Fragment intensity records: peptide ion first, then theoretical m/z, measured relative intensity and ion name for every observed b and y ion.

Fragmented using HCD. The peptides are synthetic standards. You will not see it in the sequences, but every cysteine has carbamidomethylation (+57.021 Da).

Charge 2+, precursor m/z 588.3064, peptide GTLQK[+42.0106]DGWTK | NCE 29
776.3937 (100%) y6
606.2882 (90%) y5
509.2718 (45%) y8²⁺
904.4523 (42%) y7
147.1128 (37%) y1
491.2613 (28%) y4
248.1605 (26%) y2
452.7298 (23%) y7²⁺
1017.5364 (20%) y8
159.0764 (14%) b2
559.7957 (13%) y9²⁺
400.2191 (9%) b4
434.2398 (8%) y3
272.1605 (7%) b3

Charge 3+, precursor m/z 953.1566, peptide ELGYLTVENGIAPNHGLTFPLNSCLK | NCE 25
1141.5835 (100%) y21²⁺
1041.5255 (57%) y19²⁺
1198.1256 (50%) y22²⁺
799.4114 (48%) y14²⁺
1091.0597 (37%) y20²⁺
834.9299 (33%) y15²⁺
977.0042 (24%) y18²⁺
1308.1680 (18%) y24²⁺
831.4393 (17%) y7
919.9827 (15%) y17²⁺
463.2187 (13%) b4
576.3028 (13%) b5
243.1339 (12%) b2
300.1554 (11%) b3
1189.6100 (11%) b11
1079.5554 (7%) y9
1279.6572 (7%) y23²⁺
1597.8156 (7%) y14
147.1128 (5%) y1
677.3505 (5%) b6
1249.6609 (5%) y11
693.8635 (4%) y12²⁺
891.4720 (4%) y16²⁺
905.4615 (4%) b8

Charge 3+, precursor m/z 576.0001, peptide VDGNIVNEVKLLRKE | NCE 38
1128.6736 (100%) y9
786.5196 (85%) y6
658.4246 (78%) y5
215.1026 (73%) b2
614.3746 (73%) y10²⁺
564.8404 (58%) y9²⁺
1227.7419 (53%) y10
885.5880 (51%) y7
545.3406 (46%) y4
813.9623 (43%) y14²⁺
756.4489 (41%) y13²⁺
432.2565 (40%) y3
1014.6306 (36%) y8
670.9166 (29%) y11²⁺
276.1554 (17%) y2
148.0604 (14%) y1
386.1670 (14%) b4
272.1241 (13%) b3
443.2976 (12%) y7²⁺
499.2511 (11%) b5
507.8189 (9%) y8²⁺
393.7634 (7%) y6²⁺
727.9381 (6%) y12²⁺
712.3624 (5%) b7
1340.8260 (3%) y11
841.4050 (2%) b8

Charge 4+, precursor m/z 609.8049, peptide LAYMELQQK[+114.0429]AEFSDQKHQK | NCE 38
412.2303 (100%) y3
185.1284 (81%) b2
147.1128 (60%) y1
1146.5538 (59%) y9
870.4428 (53%) y7
1217.5909 (52%) y10
1017.5112 (44%) y8
668.3839 (42%) y5
275.1714 (38%) y2
783.4108 (37%) y6
540.3253 (32%) y4
348.1918 (28%) b3
794.3973 (24%) y12²⁺
509.2592 (21%) y8²⁺
858.4266 (20%) y13²⁺
721.3589 (19%) b6
730.3680 (18%) y11²⁺

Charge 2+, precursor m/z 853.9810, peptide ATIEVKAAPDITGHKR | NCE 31
923.5057 (100%) y8
1065.5800 (86%) y10
415.2187 (62%) b4
994.5428 (58%) y9
1193.6749 (55%) y11
711.4260 (32%) y6
713.4192 (31%) b7
597.3411 (27%) y11²⁺
784.4564 (27%) b8
175.1190 (21%) y1
646.8753 (20%) y12²⁺
514.2871 (18%) b5
1292.7433 (14%) y12
767.9387 (9%) y14²⁺
1421.7859 (7%) y13
286.1761 (6%) b3
598.3420 (6%) y5
173.0921 (5%) b2
497.2943 (5%) y4
1532.8431 (5%) b15
642.3821 (4%) b6
818.4625 (4%) y15²⁺
996.5360 (4%) b10
303.2139 (3%) y2
533.2936 (3%) y10²⁺
702.8777 (3%) b14²⁺
826.4530 (3%) y7
440.2728 (2%) y3
462.2565 (2%) y8²⁺
497.7751 (2%) y9²⁺
766.9252 (2%) b15²⁺
1404.7482 (2%) b14

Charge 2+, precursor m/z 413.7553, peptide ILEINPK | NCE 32
244.1656 (100%) y2
600.3351 (77%) y5
713.4192 (56%) y6
358.2085 (35%) y3
471.2926 (28%) y4
227.1754 (16%) b2
147.1128 (8%) y1
356.2180 (6%) b3
357.2133 (2%) y6²⁺

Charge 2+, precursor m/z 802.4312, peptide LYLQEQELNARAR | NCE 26
277.1547 (100%) b2
479.2649 (85%) y8²⁺
664.3575 (85%) y11²⁺
700.4213 (73%) y6
175.1190 (48%) y1
647.3399 (42%) b5
957.5225 (42%) y8
1429.7434 (42%) b12
390.2387 (27%) b3
607.8154 (21%) y10²⁺
679.8568 (21%) b11²⁺
745.8892 (21%) y12²⁺
904.4411 (21%) b7
1086.5651 (18%) y9
1358.7063 (15%) b11
246.1561 (12%) y2
518.2973 (12%) b4

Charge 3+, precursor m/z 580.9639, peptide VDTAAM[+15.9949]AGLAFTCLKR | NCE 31
215.1026 (100%) b2
677.8521 (92%) y12²⁺
895.4818 (77%) y7
824.4447 (70%) y6
642.3336 (59%) y11²⁺
763.8945 (56%) y14²⁺
677.3763 (55%) y5
568.8159 (53%) y10²⁺
713.3707 (48%) y13²⁺
1065.5874 (46%) y9
821.4080 (42%) y15²⁺
1136.6245 (41%) y10
175.1190 (35%) y1
316.1503 (35%) b3
533.2973 (34%) y9²⁺
576.3286 (28%) y4
448.2446 (22%) y7²⁺
1008.5659 (19%) y8
412.7260 (14%) y6²⁺
303.2139 (13%) y2
339.1918 (10%) y5²⁺
416.2980 (9%) y3
504.7866 (9%) y8²⁺
1283.6599 (6%) y11
387.1874 (5%) b4
458.2245 (5%) b5
288.6679 (2%) y4²⁺
605.2599 (2%) b6
1354.6970 (2%) y12
733.3185 (1%) b8
846.4026 (1%) b9

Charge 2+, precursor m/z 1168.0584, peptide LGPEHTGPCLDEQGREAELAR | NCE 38
175.1190 (100%) y1
969.9579 (60%) y17²⁺
359.2401 (58%) y3
1158.5862 (53%) y10
559.3198 (51%) y5
534.2671 (49%) b5
635.3148 (37%) b6
850.9047 (37%) y15²⁺
246.1561 (28%) y2
692.3362 (23%) b7
901.4285 (23%) y16²⁺
1177.5306 (21%) b11
688.3624 (19%) y6
1029.5436 (19%) y9
397.2082 (14%) b4
1062.5037 (14%) b10
1111.5164 (14%) y20²⁺
1306.5732 (14%) b12
488.2827 (12%) y4
1083.0056 (12%) y19²⁺
822.3939 (9%) y14²⁺

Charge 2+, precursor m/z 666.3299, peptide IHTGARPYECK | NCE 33
307.1435 (100%) y2
1025.5164 (75%) b9
636.3576 (72%) b6
696.3021 (34%) y5
896.4737 (24%) b8
513.2618 (21%) b9²⁺
147.1128 (20%) y1
436.1860 (15%) y3
318.6824 (12%) b6²⁺
448.7405 (11%) b8²⁺
593.2771 (11%) b10²⁺
367.2088 (10%) b7²⁺
1185.5470 (10%) b10
251.1503 (7%) b2
599.2494 (7%) y4
733.4104 (7%) b7

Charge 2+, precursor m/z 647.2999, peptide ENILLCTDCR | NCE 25
711.2549 (100%) y5
824.3389 (100%) y6
937.4230 (65%) y7
244.0928 (54%) b2
357.1768 (52%) b3
551.2242 (21%) y4
335.1496 (20%) y2
470.2609 (20%) b4
1050.5071 (12%) y8
450.1765 (7%) y3
583.3450 (7%) b5
469.2151 (6%) y7²⁺
525.7571 (6%) y8²⁺
412.6731 (4%) y6²⁺
175.1190 (2%) y1
356.1311 (1%) y5²⁺
743.3756 (1%) b6